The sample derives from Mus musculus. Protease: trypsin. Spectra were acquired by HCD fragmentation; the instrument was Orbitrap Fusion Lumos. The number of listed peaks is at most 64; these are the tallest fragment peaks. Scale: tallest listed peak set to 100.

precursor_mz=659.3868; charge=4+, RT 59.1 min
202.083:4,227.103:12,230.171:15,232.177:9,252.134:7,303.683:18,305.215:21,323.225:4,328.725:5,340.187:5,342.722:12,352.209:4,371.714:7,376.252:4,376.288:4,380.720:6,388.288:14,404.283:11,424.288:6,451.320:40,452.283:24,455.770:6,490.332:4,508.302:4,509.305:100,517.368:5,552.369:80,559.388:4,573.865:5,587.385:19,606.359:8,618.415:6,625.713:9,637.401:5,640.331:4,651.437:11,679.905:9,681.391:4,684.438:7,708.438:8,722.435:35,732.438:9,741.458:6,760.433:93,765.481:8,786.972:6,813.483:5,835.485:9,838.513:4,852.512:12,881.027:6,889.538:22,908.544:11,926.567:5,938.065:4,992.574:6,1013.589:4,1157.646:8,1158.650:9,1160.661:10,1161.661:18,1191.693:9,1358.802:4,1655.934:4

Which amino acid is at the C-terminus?
K = lysine.

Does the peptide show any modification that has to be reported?
Yes. Reportable: a TMTpro tag on the N-terminus, a TMTpro tag on K9 and a TMTpro tag on K17.

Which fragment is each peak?
int. SN at 202.083, int. PE at 227.103, int. GPP at 252.134, tag ion at 305.215, int. PEI at 340.187, a1+ at 424.288, y1+ at 451.320, b1+ at 452.283, int. GK(+304.21) at 490.332, b2+ at 509.305, y2+ at 552.369, int. PGK(+304.21) at 587.385, b3+ at 606.359, y12+++ at 625.713, int. PEISNV at 640.331, y3+ at 651.437, int. PPGK(+304.21) at 684.438, b9++ at 722.435, a5+ at 732.438, b5+ at 760.433, y4+ at 765.481, int. PGK(+304.21)PE at 813.483, b11++ at 835.485, int. PGPPGK(+304.21) at 838.513, y5+ at 852.512, y11-NH3++ at 881.027, y11++ at 889.538, int. PGK(+304.21)PEI at 926.567, y12++ at 938.065, y8+ at 1191.693

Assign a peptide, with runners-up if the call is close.
(+304.21)-FGPPGPPGK(+304.21)PEISNVTK(+304.21) (prob. 90%)

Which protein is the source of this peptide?
Titin (Ttn, A2ASS6), residues 22358 to 22374.

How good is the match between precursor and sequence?
The m/z should be 659.3913 in theory, so the error is -6.9 ppm.

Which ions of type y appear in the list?
y1, y2, y3, y4, y5, y8, y11 and y12.

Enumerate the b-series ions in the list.
b1, b2, b3, b5, b9 and b11.